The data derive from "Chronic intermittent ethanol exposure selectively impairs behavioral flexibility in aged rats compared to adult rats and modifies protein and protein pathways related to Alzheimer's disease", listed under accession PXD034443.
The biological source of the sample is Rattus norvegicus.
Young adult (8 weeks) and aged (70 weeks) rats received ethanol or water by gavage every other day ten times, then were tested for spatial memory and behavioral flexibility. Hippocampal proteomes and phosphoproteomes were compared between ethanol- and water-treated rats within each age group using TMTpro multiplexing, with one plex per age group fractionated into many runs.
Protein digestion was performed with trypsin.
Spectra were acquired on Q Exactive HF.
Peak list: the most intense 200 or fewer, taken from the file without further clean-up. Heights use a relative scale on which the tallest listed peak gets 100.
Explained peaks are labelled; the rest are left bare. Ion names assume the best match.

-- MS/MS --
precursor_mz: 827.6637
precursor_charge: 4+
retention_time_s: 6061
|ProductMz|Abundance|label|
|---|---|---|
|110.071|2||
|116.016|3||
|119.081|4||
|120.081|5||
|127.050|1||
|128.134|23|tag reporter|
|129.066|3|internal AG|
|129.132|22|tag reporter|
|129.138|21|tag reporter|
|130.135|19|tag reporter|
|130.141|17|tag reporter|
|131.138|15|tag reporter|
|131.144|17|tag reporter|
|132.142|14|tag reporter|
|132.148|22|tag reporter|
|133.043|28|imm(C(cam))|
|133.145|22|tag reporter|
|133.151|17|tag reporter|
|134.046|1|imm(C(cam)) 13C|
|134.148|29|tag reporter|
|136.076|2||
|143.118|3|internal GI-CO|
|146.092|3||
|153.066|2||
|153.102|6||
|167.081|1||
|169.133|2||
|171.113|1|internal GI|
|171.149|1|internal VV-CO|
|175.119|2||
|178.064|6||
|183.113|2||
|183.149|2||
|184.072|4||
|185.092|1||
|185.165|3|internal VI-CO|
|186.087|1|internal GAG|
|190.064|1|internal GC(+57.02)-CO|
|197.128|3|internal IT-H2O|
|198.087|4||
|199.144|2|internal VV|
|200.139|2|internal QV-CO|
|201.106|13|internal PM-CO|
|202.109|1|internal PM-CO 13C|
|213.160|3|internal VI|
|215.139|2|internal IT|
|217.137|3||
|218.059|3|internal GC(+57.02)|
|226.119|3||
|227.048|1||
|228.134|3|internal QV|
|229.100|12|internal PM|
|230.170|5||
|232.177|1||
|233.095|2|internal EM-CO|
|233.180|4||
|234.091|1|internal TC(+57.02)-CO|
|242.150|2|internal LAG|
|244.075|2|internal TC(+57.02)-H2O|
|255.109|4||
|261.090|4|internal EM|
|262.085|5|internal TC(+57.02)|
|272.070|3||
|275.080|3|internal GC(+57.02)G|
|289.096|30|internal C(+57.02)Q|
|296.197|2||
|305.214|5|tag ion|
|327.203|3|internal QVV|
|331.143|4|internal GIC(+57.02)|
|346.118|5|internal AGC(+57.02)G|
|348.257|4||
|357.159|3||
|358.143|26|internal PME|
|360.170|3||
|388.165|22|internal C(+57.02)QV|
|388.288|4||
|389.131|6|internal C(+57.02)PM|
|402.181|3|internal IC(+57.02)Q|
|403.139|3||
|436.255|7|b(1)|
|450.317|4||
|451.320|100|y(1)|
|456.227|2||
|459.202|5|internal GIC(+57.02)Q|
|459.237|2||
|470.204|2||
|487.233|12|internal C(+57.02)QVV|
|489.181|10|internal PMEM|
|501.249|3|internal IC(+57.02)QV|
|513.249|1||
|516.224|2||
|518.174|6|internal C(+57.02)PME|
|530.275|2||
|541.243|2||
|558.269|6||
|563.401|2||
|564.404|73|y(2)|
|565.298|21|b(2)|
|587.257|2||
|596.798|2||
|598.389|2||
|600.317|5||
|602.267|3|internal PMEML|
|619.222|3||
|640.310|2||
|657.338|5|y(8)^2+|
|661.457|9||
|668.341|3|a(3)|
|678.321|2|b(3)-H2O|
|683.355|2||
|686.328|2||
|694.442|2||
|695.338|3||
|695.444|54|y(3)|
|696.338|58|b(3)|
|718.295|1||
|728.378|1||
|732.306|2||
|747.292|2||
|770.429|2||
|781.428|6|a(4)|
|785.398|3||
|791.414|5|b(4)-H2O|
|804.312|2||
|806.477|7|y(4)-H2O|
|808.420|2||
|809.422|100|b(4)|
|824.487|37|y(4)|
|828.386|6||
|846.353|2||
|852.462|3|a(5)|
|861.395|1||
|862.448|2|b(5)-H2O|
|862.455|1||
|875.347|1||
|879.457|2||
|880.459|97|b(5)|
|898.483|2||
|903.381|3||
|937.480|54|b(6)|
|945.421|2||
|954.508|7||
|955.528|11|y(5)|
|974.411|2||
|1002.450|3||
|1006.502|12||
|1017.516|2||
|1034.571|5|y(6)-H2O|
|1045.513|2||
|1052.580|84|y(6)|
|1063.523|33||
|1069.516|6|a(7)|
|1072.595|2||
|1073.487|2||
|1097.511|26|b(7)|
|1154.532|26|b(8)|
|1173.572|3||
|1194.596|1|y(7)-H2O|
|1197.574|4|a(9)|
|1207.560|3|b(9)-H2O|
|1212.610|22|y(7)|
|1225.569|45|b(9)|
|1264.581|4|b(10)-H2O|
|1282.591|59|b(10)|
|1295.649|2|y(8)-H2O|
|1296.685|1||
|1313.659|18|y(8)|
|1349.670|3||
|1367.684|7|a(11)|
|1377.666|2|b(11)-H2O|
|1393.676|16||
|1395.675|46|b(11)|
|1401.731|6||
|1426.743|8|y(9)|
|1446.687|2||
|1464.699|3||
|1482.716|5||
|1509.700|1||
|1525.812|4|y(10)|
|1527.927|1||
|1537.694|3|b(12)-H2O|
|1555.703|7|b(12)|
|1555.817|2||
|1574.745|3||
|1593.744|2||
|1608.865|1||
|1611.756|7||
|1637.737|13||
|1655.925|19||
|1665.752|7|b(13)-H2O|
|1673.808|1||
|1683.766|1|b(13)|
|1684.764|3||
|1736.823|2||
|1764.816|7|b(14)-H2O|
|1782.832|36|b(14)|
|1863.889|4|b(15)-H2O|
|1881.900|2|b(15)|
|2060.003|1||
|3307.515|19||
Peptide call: (+304.21)-MEMLAGC(+57.02)GAGIC(+57.02)QVVITC(+57.02)PMEMLK(+304.21)
Confidence: confident, 99%
Alternatives: none
Modifications: a TMTpro tag on the N-terminus, carbamidomethylation on C7, carbamidomethylation on C12, carbamidomethylation on C18 and a TMTpro tag on K24
Elemental formula: C127[13C]14H241N31[15N]4O40S7
Precursor mass error: -1.2 ppm
Matched intensity: 81%
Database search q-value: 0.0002
Taxon: Rattus norvegicus
Measured neutral mass: 3306.626 Da
Order not fixed by the main ion series: none